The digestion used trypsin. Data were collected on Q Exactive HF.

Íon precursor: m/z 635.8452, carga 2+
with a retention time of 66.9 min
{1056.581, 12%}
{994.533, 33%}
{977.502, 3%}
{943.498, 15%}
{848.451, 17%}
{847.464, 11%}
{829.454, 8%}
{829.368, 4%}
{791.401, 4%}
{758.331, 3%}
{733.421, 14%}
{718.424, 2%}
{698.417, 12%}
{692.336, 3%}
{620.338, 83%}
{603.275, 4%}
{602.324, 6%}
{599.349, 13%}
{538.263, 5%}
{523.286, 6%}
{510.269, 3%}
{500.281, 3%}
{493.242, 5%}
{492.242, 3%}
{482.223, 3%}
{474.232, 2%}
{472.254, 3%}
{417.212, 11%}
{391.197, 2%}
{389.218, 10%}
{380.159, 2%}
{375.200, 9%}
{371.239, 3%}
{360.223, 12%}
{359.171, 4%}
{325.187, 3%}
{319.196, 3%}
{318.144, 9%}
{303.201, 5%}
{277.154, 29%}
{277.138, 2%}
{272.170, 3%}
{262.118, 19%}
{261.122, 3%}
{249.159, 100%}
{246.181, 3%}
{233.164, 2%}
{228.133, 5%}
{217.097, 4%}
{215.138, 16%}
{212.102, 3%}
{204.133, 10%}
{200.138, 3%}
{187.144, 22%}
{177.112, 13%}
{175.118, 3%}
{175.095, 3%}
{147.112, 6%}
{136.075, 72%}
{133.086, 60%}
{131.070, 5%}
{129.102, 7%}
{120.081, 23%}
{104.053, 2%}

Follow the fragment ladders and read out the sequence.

The precursor at m/z 635.8452 with charge 2+ has a neutral mass of 1269.676 Da.

With water plus a proton (19.018) as the starting point, the y ladder from the C-terminus reads:
y1 147.112: +128.094 = K
y2 204.133: +57.021 = G
y3 303.201: +99.068 = V
y4 360.223: +57.022 = G
y5 523.286: +163.063 = Y
y6 620.338: +97.052 = P
y7 733.421: +113.083 = L/I
y8 847.464: +114.043 = N
y9 994.533: +147.069 = F
Intact peptide (MH+) less the final y ion: 276.15 = a gap that may be L/I + Y (this step gives no order)

Take a proton (1.007) as the start and read the b series from the N-terminus:
b2 277.154: +276.147 = a gap that may be L/I + Y (this step gives no order)
b4 538.263: +261.109 = a gap that may be F + N (this step gives no order)

That gives (276.147 Da)FNLPYGVGK; these steps do not settle the rest. Each L may be isoleucine.

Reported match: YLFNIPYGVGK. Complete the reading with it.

276.147 Da is YL, whose residues add up to 276.147.
Its calculated mass is 1269.676 Da, and the precursor gives 1269.676.

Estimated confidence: firm, 99%
Identified fragments: 120.081: imm. F; 129.102: y1-H2O; 136.075: imm. Y; 147.112: y1; 200.138: int. NI-CO; 204.133: y2; 228.133: int. NI; 249.159: a2; 261.122: int. PY; 262.118: int. FN; 277.154: b2; 303.201: y3; 318.144: int. PYG; 325.187: int. NIP; 360.223: y4; 375.200: int. LFN; 417.212: int. PYGV; 472.254: int. FNIP; 474.232: int. PYGVG; 510.269: a4; 523.286: y5; 538.263: b4; 620.338: y6; 733.421: y7; 847.464: y8; 977.502: y9-NH3; 994.533: y9